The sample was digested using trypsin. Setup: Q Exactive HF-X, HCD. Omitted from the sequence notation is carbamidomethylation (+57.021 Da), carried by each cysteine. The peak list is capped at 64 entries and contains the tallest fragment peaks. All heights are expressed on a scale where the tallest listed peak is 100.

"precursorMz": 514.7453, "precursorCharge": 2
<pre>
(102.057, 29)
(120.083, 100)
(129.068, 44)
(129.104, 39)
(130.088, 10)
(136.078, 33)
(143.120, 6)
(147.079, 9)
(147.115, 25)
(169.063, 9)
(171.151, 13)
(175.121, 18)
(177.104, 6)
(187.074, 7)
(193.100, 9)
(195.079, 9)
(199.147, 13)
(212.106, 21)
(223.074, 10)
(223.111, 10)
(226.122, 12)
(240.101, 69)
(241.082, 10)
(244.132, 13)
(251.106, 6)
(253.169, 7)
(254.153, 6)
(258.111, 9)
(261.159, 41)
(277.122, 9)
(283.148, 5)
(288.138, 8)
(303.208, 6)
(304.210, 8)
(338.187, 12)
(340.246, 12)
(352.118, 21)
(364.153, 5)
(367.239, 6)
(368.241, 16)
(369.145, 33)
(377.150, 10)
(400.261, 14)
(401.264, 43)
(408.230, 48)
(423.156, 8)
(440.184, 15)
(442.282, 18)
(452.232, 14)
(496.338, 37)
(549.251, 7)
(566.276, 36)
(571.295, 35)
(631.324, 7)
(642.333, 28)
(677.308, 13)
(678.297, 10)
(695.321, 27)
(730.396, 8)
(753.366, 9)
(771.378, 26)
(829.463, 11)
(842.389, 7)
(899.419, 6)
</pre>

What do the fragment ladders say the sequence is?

For precursor m/z 514.7453 and charge 2+: neutral mass 1027.476 Da.

Reading from the C-terminal end, the y series starts at water plus a proton (19.018):
y1 147.115: +128.097 = K
y2 261.159: +114.044 = N
y3 408.230: +147.071 = F
y4 571.295: +163.065 = Y
y5 642.333: +71.038 = A
y6 771.378: +129.045 = E
Difference between MH+ and the last y ion: 257.11 = a mass that would fit A + W, or E + Q

Result: (257.11 Da)EAYFNK, incomplete where a mass is shown.

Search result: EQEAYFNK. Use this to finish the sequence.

EQ weighs 257.101, for the gap of 257.11.
The whole peptide comes to 1027.461 Da, against 1027.476 measured.

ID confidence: very strong
Labelled peaks: 102.06 [a(1)], 120.08 [imm F], 129.10 [y(1)-18], 130.09 [y(1)-17], 136.08 [imm Y], 147.12 [y(1)], 240.10 [b(2)-18], 241.08 [b(2)-17], 244.13 [y(2)-17], 258.11 [b(2)], 261.16 [y(2)], 364.15 [int EAY], 369.15 [b(3)-18], 408.23 [y(3)], 440.18 [b(4)-18], 571.30 [y(4)], 642.33 [y(5)], 753.37 [y(6)-18], 771.38 [y(6)]